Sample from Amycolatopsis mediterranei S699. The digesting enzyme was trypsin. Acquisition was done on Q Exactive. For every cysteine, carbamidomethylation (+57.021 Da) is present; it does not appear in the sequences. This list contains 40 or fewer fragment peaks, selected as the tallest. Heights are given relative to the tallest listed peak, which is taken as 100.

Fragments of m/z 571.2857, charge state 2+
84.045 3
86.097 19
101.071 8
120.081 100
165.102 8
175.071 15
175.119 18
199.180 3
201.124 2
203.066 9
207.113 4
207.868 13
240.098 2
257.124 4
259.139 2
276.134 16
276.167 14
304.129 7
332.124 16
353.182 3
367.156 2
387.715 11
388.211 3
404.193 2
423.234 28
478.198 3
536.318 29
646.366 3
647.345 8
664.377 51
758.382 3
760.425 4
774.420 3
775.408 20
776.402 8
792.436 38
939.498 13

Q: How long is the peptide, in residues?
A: The peptide has 9 residues.

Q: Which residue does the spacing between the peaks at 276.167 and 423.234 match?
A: The residue matching the gap of 147.067 is phenylalanine (F), residue mass 147.068.

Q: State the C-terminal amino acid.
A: Arginine (R).

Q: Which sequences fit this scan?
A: DSFQQLFTR (secure, 99%)

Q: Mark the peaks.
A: 84.045 (imm(Q-NH3)), 86.097 (imm(L/I)), 101.071 (imm(Q)), 120.081 (imm(F)), 175.071 (a2), 175.119 (y1), 203.066 (b2), 257.124 (internal-QQ), 259.139 (y2-NH3), 276.134 (internal-FQ), 276.167 (y2), 332.124 (b3-H2O), 387.715 (y6-H2O(2+)), 388.211 (y6-NH3(2+)), 404.193 (internal-FQQ), 423.234 (y3), 478.198 (b4), 536.318 (y4), 646.366 (y5-H2O), 647.345 (y5-NH3), 664.377 (y5), 774.420 (y6-H2O), 775.408 (y6-NH3), 792.436 (y6), 939.498 (y7)

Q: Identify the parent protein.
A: Epimerase/dehydratase (RAM_02900, A0A9R0NR26), residues 311 to 319.

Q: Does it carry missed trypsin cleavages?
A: None present.

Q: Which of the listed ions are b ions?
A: b2 and b4.